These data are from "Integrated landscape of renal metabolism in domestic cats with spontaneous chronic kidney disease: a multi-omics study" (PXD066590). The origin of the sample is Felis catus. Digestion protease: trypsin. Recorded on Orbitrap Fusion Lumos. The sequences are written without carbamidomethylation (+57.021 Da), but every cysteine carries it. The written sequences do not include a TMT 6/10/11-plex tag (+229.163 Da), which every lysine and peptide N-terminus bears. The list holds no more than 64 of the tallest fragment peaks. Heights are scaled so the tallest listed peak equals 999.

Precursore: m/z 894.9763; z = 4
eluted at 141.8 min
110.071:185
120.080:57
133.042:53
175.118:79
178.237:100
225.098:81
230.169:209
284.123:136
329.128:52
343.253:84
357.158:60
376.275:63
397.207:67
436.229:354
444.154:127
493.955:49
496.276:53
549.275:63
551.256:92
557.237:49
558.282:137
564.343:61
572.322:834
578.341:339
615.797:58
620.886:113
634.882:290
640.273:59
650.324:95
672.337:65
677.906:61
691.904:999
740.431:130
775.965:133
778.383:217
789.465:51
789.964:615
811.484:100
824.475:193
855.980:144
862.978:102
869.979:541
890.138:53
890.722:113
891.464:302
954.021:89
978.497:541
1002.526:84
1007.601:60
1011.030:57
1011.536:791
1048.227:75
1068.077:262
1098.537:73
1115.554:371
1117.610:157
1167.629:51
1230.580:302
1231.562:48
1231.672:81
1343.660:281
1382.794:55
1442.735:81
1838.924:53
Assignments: 175.118 -> y1, 436.229 -> y3, 551.256 -> y4, 650.324 -> y5, 778.383 -> y6, 891.464 -> y7, 978.497 -> y8, 1115.554 -> y9, 558.282 -> y9++, 1230.580 -> y10, 615.797 -> y10++, 1343.660 -> y11, 672.337 -> y11++, 1442.735 -> y12, 1838.924 -> y16, 1002.526 -> y24+++, 343.253 -> b1, 572.322 -> b4, 578.341 -> b7++, 634.882 -> b8++, 1382.794 -> b9, 691.904 -> b9++, 740.431 -> b10++, 789.964 -> b11++, 869.979 -> b12++, 954.021 -> b14++, 1011.536 -> b15++, 1068.077 -> b16++, 1117.610 -> b17++, 1231.672 -> b19++, 1098.537 -> y9-NH3, 549.275 -> y9-H2O++, 890.722 -> precursor-NH3++++, 225.098 -> HS internal, 284.123 -> PAD internal, 329.128 -> CPA internal, 357.158 -> PVC internal, 397.207 -> PADL internal, 444.154 -> CPAD internal, 496.276 -> PADLV internal, 640.273 -> PVCPAD internal, 811.484 -> PEKIN internal, 110.071 -> imm(H), 120.080 -> imm(F), 133.042 -> imm(C(cam)), 230.169 -> intact tag
Top candidate: LGGDPEKINPVCPADLVIDHSIQVDFNR
Match probability: 99%
Modified residues: only the fixed ones; Precursor error: -1.4 ppm; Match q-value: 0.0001; Protein: Iron-responsive element-binding protein 1 (ACO1, A0ABI7X6T6); Location: 107-134; Species: Felis catus; Order taken from the database: G2-D4, P5-K7, P13-A14, F26-N27